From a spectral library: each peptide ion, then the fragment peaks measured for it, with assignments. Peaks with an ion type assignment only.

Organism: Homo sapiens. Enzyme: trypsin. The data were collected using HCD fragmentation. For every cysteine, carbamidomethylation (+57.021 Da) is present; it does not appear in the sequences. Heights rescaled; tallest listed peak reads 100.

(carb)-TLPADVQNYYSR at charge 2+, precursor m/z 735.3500
136.076 14 imm. Y
141.103 38 internal PA-CO
145.061 17 b1
169.097 31 internal PA
175.119 44 y1
240.134 37 b2-H2O
258.145 6 b2
262.151 24 y2
284.126 64 internal PAD
355.196 26 b3
383.193 21 internal PADV
425.213 15 y3
511.254 5 internal PADVQ
588.279 13 y4
606.790 5 y10++
702.317 29 y5
830.381 57 y6
929.451 32 y7
1044.474 59 y8
1115.519 35 y9
1212.565 100 y10
Assignment confidence: probable

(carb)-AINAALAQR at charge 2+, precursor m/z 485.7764
115.051 18 b1
157.134 26 internal AL-CO
158.092 12 y1-NH3
175.119 39 y1
185.129 16 internal AL
186.088 13 internal NA
200.104 3 internal AQ
200.140 12 a2
228.135 49 b2
257.125 8 internal NAA
286.150 6 y2-NH3
299.172 20 internal INA
303.178 9 y2
342.177 23 b3
357.188 5 y3-NH3
374.215 34 y3
396.188 3 b4-NH3
413.214 22 b4
558.337 71 y5
629.374 55 y6
726.388 20 y7-NH3
743.417 100 y7
839.477 7 y8-NH3
856.499 10 y8
Assignment confidence: secure

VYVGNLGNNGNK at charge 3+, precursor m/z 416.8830
129.103 65 y1-H2O
130.087 13 y1-NH3
136.076 91 imm. Y
147.113 24 y1
157.098 9 internal VG
172.072 19 internal GN
235.144 100 a2
243.147 7 y2-H2O
261.156 13 y2
263.139 62 b2
271.141 37 internal VGN
286.115 6 internal GNN
318.178 28 y3
362.207 12 b3
415.195 12 y4-NH3
419.232 7 b4
432.221 26 y4
434.204 13 internal YVGN
505.279 10 a5
516.247 15 b5-NH3
529.236 15 y5-NH3
533.273 29 b5
546.264 39 y5
586.258 22 y6-NH3
603.286 74 y6
716.372 7 y7
887.433 12 y9
Assignment confidence: secure